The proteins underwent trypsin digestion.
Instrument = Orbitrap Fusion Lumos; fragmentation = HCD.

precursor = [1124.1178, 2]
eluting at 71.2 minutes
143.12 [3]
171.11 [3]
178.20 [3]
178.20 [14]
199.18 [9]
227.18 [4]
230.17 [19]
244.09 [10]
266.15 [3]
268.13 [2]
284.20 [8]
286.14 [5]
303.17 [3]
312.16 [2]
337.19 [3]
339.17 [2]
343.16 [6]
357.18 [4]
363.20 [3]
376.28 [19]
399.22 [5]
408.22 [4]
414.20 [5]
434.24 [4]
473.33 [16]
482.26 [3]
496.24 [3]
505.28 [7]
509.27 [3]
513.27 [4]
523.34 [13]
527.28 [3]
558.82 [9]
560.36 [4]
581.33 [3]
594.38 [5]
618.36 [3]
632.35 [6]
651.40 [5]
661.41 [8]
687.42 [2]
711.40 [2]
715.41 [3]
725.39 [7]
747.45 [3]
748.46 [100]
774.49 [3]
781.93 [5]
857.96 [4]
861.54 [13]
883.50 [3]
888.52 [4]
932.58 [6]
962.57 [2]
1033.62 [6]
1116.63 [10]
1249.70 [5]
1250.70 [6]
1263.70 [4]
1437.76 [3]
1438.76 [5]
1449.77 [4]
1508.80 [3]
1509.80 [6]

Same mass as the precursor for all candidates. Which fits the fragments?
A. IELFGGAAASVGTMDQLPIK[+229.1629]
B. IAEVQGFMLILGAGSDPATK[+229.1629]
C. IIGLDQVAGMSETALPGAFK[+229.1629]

Candidate C.

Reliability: 0.99
Peak assignments:
143.12  int(IG-CO)
171.11  int(IG)
199.18  a2
227.18  b2
230.17  tag ion
244.09  int(DQ)
284.20  b3
286.14  int(GLD)
343.16  int(DQV)
357.18  int(LDQ)
376.28  y1
399.22  int(IGLD)
414.20  int(GLDQ)
523.34  y2
594.38  y3
651.40  y4
748.46  y5
861.54  y6
932.58  y7
1033.62  y8
1249.70  y10
1250.70  y10 13C
1437.76  y12
1438.76  y12 13C
1508.80  y13